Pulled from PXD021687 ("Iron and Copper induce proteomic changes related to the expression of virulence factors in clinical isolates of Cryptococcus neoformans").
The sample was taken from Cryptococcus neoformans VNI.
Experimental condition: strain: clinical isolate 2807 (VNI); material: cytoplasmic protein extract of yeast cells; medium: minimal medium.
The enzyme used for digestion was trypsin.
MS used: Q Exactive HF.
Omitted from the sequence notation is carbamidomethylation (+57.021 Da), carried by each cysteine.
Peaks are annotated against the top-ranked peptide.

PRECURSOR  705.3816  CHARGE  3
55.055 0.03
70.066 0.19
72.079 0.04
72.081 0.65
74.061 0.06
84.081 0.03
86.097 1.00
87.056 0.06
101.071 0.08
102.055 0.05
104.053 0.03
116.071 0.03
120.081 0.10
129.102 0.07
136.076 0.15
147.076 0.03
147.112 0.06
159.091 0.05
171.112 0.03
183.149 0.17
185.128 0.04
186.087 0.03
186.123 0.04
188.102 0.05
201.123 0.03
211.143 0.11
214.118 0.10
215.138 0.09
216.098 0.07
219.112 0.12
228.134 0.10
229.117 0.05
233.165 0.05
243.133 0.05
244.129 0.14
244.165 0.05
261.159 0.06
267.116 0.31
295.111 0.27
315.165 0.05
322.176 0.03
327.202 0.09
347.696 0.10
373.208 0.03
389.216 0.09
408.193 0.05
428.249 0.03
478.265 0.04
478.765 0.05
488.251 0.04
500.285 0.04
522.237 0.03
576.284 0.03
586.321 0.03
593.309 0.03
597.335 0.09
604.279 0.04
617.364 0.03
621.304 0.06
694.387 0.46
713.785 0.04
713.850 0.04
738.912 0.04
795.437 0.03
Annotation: 70.066 P immonium, 72.081 V immonium, 74.061 y_1^2+, 84.081 K-NH3 immonium, 86.097 L/I immonium, 87.056 N immonium, 104.053 M immonium, 129.102 y_1-H2O, 136.076 Y immonium, 147.112 y_1, 185.128 internal-AI, 186.087 internal-GGA, 186.123 internal-NV-CO, 188.102 internal-NT-CO, 201.123 y_2-NH3, 214.118 internal-NV, 215.138 internal-IT, 216.098 internal-NT, 228.134 internal-LN, 267.116 a_2, 295.111 b_2, 315.165 internal-VNT, 327.202 internal-LNV, 347.696 y_8^2+, 373.208 internal-ITSA, 389.216 y_9-H2O^2+, 408.193 b_3, 428.249 internal-NVIT, 500.285 y_6, 522.237 b_4, 593.309 a_5, 597.335 y_7, 604.279 b_5-NH3, 621.304 b_5, 694.387 y_8, 738.912 y_16-NH3^2+, 795.437 y_9
Peptide: YMLNVITSAIVNTPPPGGAAK - highly likely
Theoretical neutral mass: 2113.1242 Da; Source protein: Plasma membrane protein (CNAG_07625, J9VPK0); Protein positions: 674-694; Organism: Cryptococcus neoformans; Stretches of unproven order: Y1-M2, I6-N12, P16-A20